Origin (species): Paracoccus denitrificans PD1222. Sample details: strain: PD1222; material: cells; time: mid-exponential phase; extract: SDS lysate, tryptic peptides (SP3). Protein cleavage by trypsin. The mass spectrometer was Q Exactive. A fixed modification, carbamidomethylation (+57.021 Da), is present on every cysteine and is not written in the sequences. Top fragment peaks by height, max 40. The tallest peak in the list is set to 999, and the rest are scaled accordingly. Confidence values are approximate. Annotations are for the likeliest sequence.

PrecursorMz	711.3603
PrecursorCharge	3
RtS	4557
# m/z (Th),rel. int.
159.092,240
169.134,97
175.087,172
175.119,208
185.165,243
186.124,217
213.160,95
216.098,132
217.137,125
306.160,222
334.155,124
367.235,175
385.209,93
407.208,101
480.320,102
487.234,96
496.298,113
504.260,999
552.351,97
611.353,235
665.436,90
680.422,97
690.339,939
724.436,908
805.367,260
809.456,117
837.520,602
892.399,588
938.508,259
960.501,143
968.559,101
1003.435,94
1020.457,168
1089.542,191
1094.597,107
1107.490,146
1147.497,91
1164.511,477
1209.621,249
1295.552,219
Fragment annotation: 175.12 [y1 +R]; 306.16 [y2 +M]; 407.21 [y3 +T]; 504.26 [y4 +P]; 690.34 [y5 +W]; 805.37 [y6 +D]; 892.40 [y7 +S]; 1020.46 [y8 +Q]; 1107.49 [y9 +S]; 1164.51 [y10 +G]; 1295.55 [y11 +M]; 611.35 [b7]; 724.44 [b8 +I]; 837.52 [b9 +I]; 968.56 [b10 +M]; 487.23 [y4-NH3]; 1003.44 [y8-NH3]; 1094.60 [b12-H2O]; 186.12 [int GK]; 216.10 [int SQ]; 367.24 [int PVGI]; 480.32 [int PVGII]; 159.09 [immonium W]
Proposed peptides:
1. ATGKPVGIIMGSQSDWPTMR (confidence 0.99)
Modified residues: none
Molecular formula: C92H150N26O28S2
Calculated mass: 2131.0554 Da
Matched intensity: 75%
Bond coverage: 13 of 19
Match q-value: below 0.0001
Taxon: Paracoccus denitrificans
Neutral mass: 2131.059 Da
Order not fixed by the main ion series: A1-G7